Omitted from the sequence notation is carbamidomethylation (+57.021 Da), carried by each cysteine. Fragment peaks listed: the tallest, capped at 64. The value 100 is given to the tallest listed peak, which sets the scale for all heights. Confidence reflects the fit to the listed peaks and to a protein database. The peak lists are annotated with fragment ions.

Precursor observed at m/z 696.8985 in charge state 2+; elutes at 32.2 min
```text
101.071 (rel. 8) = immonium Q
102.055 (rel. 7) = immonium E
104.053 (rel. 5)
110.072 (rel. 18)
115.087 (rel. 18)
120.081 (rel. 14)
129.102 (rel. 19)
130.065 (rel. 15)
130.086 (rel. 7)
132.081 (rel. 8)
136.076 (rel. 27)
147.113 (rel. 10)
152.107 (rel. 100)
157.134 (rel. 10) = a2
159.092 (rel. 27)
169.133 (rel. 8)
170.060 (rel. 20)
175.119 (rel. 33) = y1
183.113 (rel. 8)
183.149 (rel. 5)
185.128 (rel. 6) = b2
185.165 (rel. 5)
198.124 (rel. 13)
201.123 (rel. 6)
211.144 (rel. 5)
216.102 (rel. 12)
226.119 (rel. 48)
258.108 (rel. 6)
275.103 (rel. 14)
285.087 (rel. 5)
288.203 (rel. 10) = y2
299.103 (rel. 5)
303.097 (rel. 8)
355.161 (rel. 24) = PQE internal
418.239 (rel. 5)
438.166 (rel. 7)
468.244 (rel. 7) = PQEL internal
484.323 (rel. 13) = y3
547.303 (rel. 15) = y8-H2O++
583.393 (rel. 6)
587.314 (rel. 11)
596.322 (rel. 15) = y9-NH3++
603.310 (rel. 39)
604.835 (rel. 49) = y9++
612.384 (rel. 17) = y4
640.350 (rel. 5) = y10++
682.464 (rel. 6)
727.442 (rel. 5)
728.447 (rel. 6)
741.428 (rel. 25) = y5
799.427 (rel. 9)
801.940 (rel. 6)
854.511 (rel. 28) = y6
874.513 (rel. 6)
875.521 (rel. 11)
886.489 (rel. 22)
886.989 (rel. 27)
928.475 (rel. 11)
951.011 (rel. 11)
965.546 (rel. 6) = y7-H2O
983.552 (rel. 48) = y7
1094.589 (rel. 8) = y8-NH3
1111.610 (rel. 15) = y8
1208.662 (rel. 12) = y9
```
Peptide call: LAPQELEQK(cr)LR, confident
Calculated monoisotopic mass: 1391.7773 Da
Mass error: +3.7 ppm
Explained intensity: 37%
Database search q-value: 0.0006
Protein's organism: Escherichia coli
Observed mass: 1391.782 Da
Stretches of unproven order: none

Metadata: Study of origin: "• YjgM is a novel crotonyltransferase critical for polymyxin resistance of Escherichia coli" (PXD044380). organism=Escherichia coli. Sample details: material: whole-cell protein; genotype: wild type; extract: crotonyl-lysine peptide enrichment. The proteins underwent trypsin digestion. Instrument and fragmentation method: Q Exactive, HCD.